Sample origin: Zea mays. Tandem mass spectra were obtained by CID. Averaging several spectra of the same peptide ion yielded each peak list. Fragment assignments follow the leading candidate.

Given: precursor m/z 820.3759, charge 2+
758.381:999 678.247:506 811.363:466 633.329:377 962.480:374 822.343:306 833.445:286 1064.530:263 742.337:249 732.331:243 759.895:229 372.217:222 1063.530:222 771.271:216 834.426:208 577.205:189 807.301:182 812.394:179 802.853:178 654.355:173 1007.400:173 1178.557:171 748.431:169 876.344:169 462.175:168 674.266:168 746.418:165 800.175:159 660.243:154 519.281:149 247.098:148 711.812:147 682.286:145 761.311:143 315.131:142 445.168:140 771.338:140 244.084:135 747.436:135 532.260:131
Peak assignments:
y4	372.22
y5 +F	519.28
y6 +N	633.33
y7 +L	746.42
y8 +S	833.45
y9 +E	962.48
y10 +T	1063.53
y10++	532.26
y11 +D	1178.56
b5	462.18
b6 +D	577.21
b7 +T	678.25
b8 +E	807.30
b10 +SL	1007.40
y14-H2O++	732.33
b4-H2O	315.13
b7-H2O	660.24
precursor-H2O++	811.36
y10 M+1	1064.53
Proposed sequence: ASSSEDTESLNFAGPK (99%)
PTMs: none
Chemical formula: C68H106N18O29
Calculated monoisotopic mass: 1638.7373 Da
Intensity explained: 50%